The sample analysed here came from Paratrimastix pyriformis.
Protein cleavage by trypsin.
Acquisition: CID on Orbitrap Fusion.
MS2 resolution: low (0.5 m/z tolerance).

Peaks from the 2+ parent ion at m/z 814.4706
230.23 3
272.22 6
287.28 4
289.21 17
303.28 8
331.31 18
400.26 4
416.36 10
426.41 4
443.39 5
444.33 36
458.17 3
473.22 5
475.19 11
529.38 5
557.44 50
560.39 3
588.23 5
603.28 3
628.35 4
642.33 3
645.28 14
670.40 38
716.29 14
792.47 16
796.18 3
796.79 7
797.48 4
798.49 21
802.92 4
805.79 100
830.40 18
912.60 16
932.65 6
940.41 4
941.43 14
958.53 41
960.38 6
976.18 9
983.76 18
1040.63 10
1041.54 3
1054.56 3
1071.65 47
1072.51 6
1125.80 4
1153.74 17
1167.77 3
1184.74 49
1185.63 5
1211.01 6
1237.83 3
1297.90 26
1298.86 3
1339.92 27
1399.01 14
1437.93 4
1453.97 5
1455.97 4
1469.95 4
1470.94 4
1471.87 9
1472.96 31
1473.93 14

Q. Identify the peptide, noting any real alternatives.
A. (tmt)-TILIQNAGLGENR [0.99]

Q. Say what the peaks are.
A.
- 805.79: precursor-H2O 2+
- 557.44: b(3)
- 1184.74: y(11)
- 1071.65: y(10)
- 958.53: y(9)
- 670.40: b(4)
- 444.33: b(2)
- 1339.92: b(11)
- 1297.90: y(12)
- 798.49: b(5)
- 983.76: b(7)
- 830.40: y(8)
- 331.31: b(1)
- 289.21: y(2)
- 1153.74: b(9)
- 912.60: b(6)
- 941.43: y(9)-NH3
- 716.29: y(7)
- 645.28: y(6)
- 475.19: y(4)
- 416.36: a(2)
- 1040.63: b(8)
- 303.28: a(1)
- 272.22: y(2)-NH3
- 1072.51: y(10) isotope
- 1211.01: b(10)
- 1453.97: b(12)
- 588.23: y(5)
- 529.38: a(3)
- 1185.63: y(11) isotope
- 628.35: y(6)-NH3
- 940.41: y(9)-H2O
- 400.26: y(3)-H2O
- 426.41: b(2)-H2O
- 1125.80: a(9)
- 1054.56: y(10)-NH3
- 458.17: y(4)-NH3
- 1167.77: y(11)-NH3
- 1041.54: b(8) isotope
- 1298.86: y(12) isotope

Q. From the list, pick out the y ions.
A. y2, y4, y5, y6, y7, y8, y9, y10, y11 and y12.

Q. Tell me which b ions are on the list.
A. b1, b2, b3, b4, b5, b6, b7, b8, b9, b10, b11 and b12.

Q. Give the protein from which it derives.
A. Pre-mRNA-splicing factor ISY1 (PAPYR_3572, A0ABQ8ULX5), residues 58 to 70.

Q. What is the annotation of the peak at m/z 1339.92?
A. That's b(11) at m/z 1339.92, in other words the first 11 residues (TILIQNAGLGE), charge 1+.